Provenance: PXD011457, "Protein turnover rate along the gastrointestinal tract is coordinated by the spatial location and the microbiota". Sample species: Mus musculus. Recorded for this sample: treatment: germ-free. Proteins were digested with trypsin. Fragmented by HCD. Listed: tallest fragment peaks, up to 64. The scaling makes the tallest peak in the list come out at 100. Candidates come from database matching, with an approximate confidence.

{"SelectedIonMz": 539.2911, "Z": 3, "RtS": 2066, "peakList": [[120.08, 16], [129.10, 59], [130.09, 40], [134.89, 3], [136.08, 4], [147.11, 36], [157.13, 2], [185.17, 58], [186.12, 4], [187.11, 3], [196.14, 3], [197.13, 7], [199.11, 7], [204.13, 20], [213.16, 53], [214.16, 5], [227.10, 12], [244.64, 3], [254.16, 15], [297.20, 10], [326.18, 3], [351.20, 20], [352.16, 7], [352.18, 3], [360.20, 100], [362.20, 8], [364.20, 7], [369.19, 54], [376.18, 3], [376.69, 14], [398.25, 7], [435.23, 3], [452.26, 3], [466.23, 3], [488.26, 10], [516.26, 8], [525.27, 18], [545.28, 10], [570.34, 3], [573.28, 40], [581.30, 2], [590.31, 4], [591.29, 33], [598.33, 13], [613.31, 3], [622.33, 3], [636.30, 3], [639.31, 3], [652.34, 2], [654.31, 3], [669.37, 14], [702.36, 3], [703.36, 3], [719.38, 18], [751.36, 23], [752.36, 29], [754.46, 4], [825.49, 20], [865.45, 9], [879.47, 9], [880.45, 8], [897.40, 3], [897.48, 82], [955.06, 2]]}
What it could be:
  QIRAEAIDPRDFGK: 99%
Modified residues: none | Molecular formula: C70H114N22O22 | Error: +2.3 ppm | Intensity explained: 60% | Backbone bonds with an ion: 9 of 13 | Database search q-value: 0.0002 | Protein's organism: Mus musculus | Observed mass: 1614.851 Da
Ion assignments: 360.20 = y(6)++, 897.48 = b(8)+, 129.10 = y(1)-H2O+, 369.19 = DPR internal, 130.09 = y(1)-NH3+, 573.28 = PRDFG internal, 147.11 = y(1)+, 351.20 = y(3)+, 204.13 = y(2)+, 719.38 = y(6)+, 120.08 = imm F, 254.16 = PR internal, 669.37 = b(6)+, 598.33 = b(5)+, 879.47 = b(8)-H2O+, 880.45 = b(8)-NH3+, 516.26 = PRDF internal, 398.25 = b(3)+, 214.16 = a(2)+, 186.12 = y(2)-H2O+, 326.18 = b(6)-H2O++, 570.34 = a(5)+, 702.36 = y(6)-NH3+, 187.11 = y(2)-NH3+, 622.33 = y(5)+, 466.23 = y(4)+, 452.26 = b(4)-NH3+, 581.30 = b(5)-NH3+, 652.34 = b(6)-NH3+